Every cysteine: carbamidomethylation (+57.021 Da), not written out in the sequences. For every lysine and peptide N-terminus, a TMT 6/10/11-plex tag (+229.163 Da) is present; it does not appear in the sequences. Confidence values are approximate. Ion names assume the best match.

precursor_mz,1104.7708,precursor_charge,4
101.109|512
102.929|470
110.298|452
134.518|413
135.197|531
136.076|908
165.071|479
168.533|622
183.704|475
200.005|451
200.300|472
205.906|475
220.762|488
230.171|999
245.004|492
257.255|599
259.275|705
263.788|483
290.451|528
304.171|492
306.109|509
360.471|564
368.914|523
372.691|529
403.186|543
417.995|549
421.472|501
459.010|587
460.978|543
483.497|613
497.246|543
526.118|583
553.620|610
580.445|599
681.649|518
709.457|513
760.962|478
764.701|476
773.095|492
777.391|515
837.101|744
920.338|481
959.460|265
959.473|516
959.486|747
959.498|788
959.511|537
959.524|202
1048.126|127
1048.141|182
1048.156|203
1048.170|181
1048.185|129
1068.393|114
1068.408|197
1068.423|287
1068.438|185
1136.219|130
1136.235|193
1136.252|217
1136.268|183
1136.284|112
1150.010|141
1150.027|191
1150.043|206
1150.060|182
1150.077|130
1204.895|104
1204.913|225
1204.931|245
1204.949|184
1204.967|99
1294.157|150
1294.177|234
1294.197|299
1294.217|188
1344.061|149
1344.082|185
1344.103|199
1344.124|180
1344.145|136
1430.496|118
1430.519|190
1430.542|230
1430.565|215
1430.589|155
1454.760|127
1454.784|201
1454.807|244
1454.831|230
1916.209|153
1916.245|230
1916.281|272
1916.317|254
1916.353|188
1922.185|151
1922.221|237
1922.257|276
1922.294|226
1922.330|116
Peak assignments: 230.171 = intact tag, 136.076 = imm(Y), 959.498 = y6, 777.391 = b5, 1150.027 = y17 2+
Ranking: {"FSPTDFYTVM(+15.99)EPSVVGDCETTYNIETDIPNEDQK": "60%"}
Observed mass: 4415.054 Da

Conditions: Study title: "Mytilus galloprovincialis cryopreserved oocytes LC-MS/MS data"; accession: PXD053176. The biological source of the sample is Mytilus galloprovincialis. Sample conditions: material: oocytes; multiplexed conditions: seawater control, DMSO 1.5 M, ethylene glycol 1.5 M, each cryoprotectant with flash freezing or monitored slow freezing; fraction: 4. The peptides result from digestion with trypsin. MS instrument: LTQ Orbitrap Elite.